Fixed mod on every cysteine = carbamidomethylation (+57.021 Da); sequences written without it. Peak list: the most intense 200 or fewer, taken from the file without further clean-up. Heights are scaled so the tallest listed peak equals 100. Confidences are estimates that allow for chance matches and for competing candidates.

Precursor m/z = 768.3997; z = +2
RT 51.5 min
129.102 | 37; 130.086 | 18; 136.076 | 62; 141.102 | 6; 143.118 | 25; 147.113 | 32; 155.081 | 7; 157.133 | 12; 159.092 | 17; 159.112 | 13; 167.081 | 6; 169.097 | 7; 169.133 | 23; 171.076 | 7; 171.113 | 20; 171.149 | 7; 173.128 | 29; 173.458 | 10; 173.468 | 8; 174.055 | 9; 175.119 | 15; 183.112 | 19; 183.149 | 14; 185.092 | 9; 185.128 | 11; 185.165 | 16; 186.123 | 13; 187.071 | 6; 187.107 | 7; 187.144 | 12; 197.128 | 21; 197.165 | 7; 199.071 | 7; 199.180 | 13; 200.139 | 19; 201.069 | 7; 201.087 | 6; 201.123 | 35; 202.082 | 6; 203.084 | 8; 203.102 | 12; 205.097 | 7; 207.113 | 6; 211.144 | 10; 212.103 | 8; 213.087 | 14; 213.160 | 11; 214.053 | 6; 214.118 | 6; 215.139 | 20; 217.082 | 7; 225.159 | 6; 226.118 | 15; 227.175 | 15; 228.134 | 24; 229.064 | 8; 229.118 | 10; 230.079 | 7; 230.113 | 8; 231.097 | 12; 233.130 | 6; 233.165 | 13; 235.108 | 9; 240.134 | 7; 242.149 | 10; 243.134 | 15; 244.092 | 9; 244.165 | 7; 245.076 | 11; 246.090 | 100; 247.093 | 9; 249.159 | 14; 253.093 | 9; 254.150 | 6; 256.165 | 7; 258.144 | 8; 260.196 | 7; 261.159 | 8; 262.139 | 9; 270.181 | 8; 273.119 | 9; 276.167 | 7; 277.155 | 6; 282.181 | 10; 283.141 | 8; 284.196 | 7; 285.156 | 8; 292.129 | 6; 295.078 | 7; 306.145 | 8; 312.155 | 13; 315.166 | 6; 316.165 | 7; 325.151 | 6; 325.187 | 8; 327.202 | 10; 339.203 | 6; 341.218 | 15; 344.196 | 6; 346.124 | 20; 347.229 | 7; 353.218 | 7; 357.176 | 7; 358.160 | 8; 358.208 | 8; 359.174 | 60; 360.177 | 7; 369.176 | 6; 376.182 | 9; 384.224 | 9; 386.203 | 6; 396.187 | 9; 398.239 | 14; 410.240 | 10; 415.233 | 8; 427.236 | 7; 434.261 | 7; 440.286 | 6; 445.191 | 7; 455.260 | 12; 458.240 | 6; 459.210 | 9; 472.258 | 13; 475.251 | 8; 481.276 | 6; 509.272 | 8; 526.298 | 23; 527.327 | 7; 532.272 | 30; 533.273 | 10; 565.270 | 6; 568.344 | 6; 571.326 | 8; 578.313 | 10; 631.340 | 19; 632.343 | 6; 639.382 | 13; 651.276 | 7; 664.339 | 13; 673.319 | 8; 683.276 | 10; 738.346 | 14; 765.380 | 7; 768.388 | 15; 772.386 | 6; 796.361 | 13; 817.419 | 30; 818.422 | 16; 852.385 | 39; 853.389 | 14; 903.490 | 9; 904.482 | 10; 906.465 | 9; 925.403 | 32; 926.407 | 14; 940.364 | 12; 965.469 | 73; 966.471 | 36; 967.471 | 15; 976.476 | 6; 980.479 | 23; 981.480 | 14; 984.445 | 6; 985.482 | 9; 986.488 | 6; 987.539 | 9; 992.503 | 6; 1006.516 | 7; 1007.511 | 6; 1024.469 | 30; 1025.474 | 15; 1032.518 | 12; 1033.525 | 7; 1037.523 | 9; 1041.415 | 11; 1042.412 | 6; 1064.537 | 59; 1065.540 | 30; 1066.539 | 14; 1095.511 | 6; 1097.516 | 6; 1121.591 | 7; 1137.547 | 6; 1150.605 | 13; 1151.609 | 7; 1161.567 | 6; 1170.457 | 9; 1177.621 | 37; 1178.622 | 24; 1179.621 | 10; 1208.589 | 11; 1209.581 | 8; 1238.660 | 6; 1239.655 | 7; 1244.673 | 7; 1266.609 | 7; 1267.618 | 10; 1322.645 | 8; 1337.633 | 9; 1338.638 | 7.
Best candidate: MNILVLNCGSSSLK
Confidence: 50%
Competing matches: MNILVINCGSSSLK [50%]
The sequence fits with Ile and with Leu.
Annotation, taking the likeliest candidate: y1-H2O = 129.102; y1-NH3 = 130.086; y1 = 147.113; b2-NH3 = 229.064; b2 = 246.090; b2 M+1 = 247.093; y2 = 260.196; int. VLN = 327.202; int. NIL = 341.218; y3 = 347.229; b3 = 359.174; b3 M+1 = 360.177; y4 = 434.261; int. NILV = 440.286; b4 = 472.258; b5 = 571.326; y6 = 578.313; y7 = 738.346; y8 = 852.385; y8 M+1 = 853.389; y9 = 965.469; y9 M+1 = 966.471; y9 M+2 = 967.471; y10 = 1064.537; y10 M+1 = 1065.540; y10 M+2 = 1066.539; y11 = 1177.621; y11 M+1 = 1178.622; y11 M+2 = 1179.621

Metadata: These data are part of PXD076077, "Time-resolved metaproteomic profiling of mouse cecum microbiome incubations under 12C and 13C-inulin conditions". Protease for the digest: trypsin. Spectra were recorded on Orbitrap Fusion using HCD fragmentation.